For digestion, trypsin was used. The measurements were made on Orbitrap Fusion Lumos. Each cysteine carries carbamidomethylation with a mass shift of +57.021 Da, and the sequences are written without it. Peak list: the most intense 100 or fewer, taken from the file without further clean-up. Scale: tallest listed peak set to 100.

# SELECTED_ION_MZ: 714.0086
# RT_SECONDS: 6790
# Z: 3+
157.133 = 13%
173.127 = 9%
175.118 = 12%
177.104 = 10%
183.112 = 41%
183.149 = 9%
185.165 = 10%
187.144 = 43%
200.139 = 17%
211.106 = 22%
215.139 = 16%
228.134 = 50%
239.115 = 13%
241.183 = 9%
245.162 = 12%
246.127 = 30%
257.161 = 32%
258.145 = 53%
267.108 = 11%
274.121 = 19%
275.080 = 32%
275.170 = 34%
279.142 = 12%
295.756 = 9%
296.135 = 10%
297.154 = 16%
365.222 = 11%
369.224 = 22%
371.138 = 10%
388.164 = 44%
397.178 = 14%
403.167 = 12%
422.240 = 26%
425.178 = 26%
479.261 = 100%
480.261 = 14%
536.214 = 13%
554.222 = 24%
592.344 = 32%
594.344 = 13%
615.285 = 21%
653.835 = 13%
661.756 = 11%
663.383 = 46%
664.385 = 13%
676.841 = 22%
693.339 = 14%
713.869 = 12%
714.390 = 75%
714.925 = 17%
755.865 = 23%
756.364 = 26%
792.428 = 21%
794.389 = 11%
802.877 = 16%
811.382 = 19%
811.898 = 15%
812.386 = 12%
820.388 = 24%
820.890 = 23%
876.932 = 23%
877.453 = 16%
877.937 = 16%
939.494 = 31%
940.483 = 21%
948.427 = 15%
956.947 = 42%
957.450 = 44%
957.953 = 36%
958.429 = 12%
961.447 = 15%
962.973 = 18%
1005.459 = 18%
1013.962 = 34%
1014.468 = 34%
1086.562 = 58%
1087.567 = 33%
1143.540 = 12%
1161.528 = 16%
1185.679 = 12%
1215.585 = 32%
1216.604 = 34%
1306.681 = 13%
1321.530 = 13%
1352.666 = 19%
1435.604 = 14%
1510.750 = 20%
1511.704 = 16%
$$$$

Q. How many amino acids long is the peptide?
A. The peptide is 18 residues long.

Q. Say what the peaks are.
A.
y2+ +QK 275.170
y3+ +F 422.240
y4+ +G 479.261
y5+ +I 592.344
y6+ +A 663.383
y7+ +E 792.428
y8+ +F 939.494
y9+ +F 1086.562
y11+ +HE 1352.666
y11++ 676.841
y13++ +GT 755.865
y14++ +E 820.388
y15++ +L 876.932
y16++ +C 956.947
y17++ +N 1013.962
b2+ +IN 228.134
b3+ +C 388.164
y2-H2O+ 257.161
y2-NH3+ 258.145
y14-H2O++ 811.382
y16-NH3++ 948.427
y17-NH3++ 1005.459
b2-NH3+ 211.106
b3-NH3+ 371.138
a2+ 200.139
int TH 239.115
int CL-CO 246.127
int HE 267.108
int CL 274.121
int NC 275.080
int GTH 296.135
int CLE 403.167
int EGTH 425.178
y4+ 13C 480.261
y6+ 13C 664.385
y13++ 13C 756.364
y14++ 13C 820.890
y16++ 13C 957.450
y16++ 13C2 957.953
y17++ 13C 1014.468
y9+ 13C 1087.567

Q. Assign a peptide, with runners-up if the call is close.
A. INCLEGTHEFFEAIGFQK (prob. 0.99)

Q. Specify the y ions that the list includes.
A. y2, y3, y4, y5, y6, y7, y8, y9, y11, y13, y14, y15, y16 and y17.

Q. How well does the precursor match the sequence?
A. Using the theoretical m/z of 714.0105, one obtains an error of -2.6 ppm.

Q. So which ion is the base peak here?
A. What appears at m/z 479.261 is y4+, namely the last 4 residues (GFQK), charge 1+.

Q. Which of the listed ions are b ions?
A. b2 and b3.